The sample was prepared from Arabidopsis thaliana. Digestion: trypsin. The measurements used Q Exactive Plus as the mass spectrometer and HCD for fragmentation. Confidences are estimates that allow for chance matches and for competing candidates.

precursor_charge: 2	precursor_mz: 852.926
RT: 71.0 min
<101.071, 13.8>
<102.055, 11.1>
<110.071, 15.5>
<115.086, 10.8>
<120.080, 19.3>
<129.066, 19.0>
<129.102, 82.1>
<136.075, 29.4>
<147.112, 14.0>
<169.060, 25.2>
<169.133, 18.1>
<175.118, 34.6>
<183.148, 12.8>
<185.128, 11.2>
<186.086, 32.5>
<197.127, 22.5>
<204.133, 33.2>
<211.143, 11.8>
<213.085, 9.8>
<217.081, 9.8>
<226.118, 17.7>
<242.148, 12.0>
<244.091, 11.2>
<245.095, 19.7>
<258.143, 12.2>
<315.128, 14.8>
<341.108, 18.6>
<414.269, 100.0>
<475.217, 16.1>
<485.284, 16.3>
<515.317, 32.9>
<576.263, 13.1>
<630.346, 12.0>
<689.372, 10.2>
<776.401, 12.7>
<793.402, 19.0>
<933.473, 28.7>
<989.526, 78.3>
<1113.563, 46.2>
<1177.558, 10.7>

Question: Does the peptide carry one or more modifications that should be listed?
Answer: None.

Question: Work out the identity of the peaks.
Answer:
- immonium Q, 101.071
- y1-H2O, 129.102
- immonium Y, 136.075
- y1, 147.112
- b2-NH3, 169.060
- internal PV-CO, 169.133
- internal IP-CO, 183.148
- b2, 186.086
- internal PV, 197.127
- y2, 204.133
- internal IP, 211.143
- internal DT, 217.081
- b4-NH3, 341.108
- y4, 414.269
- internal PVYD, 475.217
- y5, 515.317
- internal PVYDT, 576.263
- y6, 630.346
- y7, 793.402
- y9, 989.526

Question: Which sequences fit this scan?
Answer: GQGDGSTIPVYDTPIGK (0.99)

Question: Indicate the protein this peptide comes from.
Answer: Nitrilase 1 (NIT1, P32961), residues 164 to 180; the same sequence is also encoded elsewhere (other genes: 9).

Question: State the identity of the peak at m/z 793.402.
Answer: The ion at m/z 793.402 is y7, corresponding to the last 7 residues (YDTPIGK), charge 1+.